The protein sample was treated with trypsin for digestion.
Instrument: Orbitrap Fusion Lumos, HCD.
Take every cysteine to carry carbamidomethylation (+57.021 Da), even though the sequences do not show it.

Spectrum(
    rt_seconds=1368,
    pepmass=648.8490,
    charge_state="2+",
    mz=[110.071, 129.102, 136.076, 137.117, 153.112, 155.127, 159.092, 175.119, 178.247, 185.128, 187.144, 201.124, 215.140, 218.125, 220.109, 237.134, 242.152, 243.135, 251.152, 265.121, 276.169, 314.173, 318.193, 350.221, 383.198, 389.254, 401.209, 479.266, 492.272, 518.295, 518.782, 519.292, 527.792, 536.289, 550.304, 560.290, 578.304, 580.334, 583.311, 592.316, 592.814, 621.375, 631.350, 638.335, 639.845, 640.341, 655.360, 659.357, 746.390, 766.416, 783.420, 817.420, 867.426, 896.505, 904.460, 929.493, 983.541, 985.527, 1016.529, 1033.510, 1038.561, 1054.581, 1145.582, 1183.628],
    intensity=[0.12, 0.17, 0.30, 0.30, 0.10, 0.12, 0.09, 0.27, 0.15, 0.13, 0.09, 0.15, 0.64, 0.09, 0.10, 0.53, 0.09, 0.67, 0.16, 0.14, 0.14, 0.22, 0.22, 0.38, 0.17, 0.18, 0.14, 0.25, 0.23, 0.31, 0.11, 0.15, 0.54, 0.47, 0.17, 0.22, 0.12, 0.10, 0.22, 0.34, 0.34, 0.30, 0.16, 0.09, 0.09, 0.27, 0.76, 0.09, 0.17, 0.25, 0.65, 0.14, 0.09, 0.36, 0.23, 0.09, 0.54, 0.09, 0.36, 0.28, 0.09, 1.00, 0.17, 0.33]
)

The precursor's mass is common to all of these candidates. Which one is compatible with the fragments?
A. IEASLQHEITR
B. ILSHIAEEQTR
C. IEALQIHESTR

Option A. Number of matched b and y ions: 16 for A, 5 for B and 10 for C.

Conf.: 0.99
Annotated peaks:
| m/z | ion |
|---|---|
| 175.119 | y1+ |
| 276.169 | y2+ |
| 389.254 | y3+ |
| 518.295 | y4+ |
| 655.360 | y5+ |
| 783.420 | y6+ |
| 896.505 | y7+ |
| 983.541 | y8+ |
| 492.272 | y8++ |
| 1054.581 | y9+ |
| 527.792 | y9++ |
| 1183.628 | y10+ |
| 592.316 | y10++ |
| 243.135 | b2+ |
| 314.173 | b3+ |
| 401.209 | b4+ |
| 638.335 | y5-NH3+ |
| 518.782 | y9-H2O++ |
| 583.311 | y10-H2O++ |
| 383.198 | b4-H2O+ |
| 215.140 | a2+ |
| 639.845 | precursor-H2O++ |
| 640.341 | precursor-NH3++ |
| 201.124 | int. SL |
| 242.152 | int. LQ |
| 110.071 | H immonium |
| 592.814 | y10++ M+1 |